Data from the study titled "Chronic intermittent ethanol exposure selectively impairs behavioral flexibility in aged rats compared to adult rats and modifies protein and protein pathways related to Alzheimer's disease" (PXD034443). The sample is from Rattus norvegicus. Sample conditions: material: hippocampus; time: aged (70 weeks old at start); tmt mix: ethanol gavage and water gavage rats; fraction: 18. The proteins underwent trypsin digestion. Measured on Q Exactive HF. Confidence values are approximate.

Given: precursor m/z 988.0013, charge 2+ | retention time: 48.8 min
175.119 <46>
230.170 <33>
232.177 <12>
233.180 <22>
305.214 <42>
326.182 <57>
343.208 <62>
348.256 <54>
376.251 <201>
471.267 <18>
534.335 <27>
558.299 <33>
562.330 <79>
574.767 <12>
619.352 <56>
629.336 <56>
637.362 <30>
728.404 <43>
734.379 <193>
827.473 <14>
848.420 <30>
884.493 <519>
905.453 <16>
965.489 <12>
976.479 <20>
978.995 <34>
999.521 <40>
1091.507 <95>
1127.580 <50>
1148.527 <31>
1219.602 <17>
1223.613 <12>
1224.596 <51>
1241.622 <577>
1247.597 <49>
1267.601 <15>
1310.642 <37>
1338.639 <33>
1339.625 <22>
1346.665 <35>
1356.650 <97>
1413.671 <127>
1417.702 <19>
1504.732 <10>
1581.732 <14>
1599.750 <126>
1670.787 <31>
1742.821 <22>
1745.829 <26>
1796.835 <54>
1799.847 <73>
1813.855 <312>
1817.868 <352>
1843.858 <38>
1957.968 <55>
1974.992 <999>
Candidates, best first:
1. [+304.2071]-AWGN[+0.9840]NQDGVVASQPAR (confident)
Chemical formula: C78[13C]7H132N24[15N]2O28
Monoisotopic mass: 1973.9880 Da
Matched intensity: 78%
Bond coverage: 14 of 15
From protein: Synaptosomal-associated protein 25 (Snap25, P60881)
Observed mass: 1973.988 Da
Order taken from the database: P14-A15
Annotated peaks: 175.119 y1 +R, 343.208 y3 +PA, 471.267 y4 +Q, 558.299 y5 +S, 629.336 y6 +A, 728.404 y7 +V, 827.473 y8 +V, 884.493 y9 +G, 999.521 y10 +D, 1127.580 y11 +Q, 1241.622 y12 +N, 1356.650 y13 +N[+0.9840], 1413.671 y14 +G, 1599.750 y15 +W, 376.251 b1 +[+304.2071]-A, 562.330 b2 +W, 619.352 b3 +G, 734.379 b4 +N[+0.9840], 848.420 b5 +N, 976.479 b6 +Q, 1091.507 b7 +D, 1148.527 b8 +G, 1247.597 b9 +V, 1346.665 b10 +V, 1417.702 b11 +A, 1504.732 b12 +S, 326.182 y3-NH3, 1223.613 y12-H2O, 1224.596 y12-NH3, 1338.639 y13-H2O, 1339.625 y13-NH3, 1581.732 y15-H2O, 348.256 a1, 534.335 a2, 1219.602 a9, 978.995 precursor-H2O^2, 1974.992 precursor, 305.214 whole tag